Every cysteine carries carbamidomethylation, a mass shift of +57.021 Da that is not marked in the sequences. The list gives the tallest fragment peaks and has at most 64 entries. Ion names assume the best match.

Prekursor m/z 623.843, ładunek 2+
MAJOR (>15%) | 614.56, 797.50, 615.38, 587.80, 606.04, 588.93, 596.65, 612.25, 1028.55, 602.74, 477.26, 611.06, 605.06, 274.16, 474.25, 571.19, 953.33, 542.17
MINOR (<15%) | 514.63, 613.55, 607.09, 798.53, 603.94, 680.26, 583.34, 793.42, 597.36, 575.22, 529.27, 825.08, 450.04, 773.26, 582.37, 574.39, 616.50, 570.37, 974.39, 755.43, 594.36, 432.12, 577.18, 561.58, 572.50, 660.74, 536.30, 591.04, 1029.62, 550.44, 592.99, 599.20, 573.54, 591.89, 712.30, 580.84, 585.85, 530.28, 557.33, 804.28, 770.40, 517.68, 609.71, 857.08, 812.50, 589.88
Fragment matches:
- precursor-H2O++, 614.56
- y7, 797.50
- y10, 1028.55
- y4, 474.25
- y7 M+1, 798.53
- b6-H2O, 529.27
- b5, 450.04
- b8, 773.26
- y5-NH3, 570.37
- b8-H2O, 755.43
- b5-H2O, 432.12
- y10 M+1, 1029.62
- b9-H2O, 812.50
Hits:
  AFSGSPIIGEIR: 90%
Chemical formula: C56H91N15O17
Monoisotopic mass: 1245.6717 Da
Matched intensity: 29%
Cleavages seen: 3 of 11
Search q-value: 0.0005
Neutral mass: 1245.671 Da
Order not shown by the fragments: A1-F2, S3-S5, P6-I8, G9-R12

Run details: The proteins were cleaved with trypsin. Ion dissociation was performed by CID. Low-resolution MS/MS; allow 0.5 m/z on fragment masses.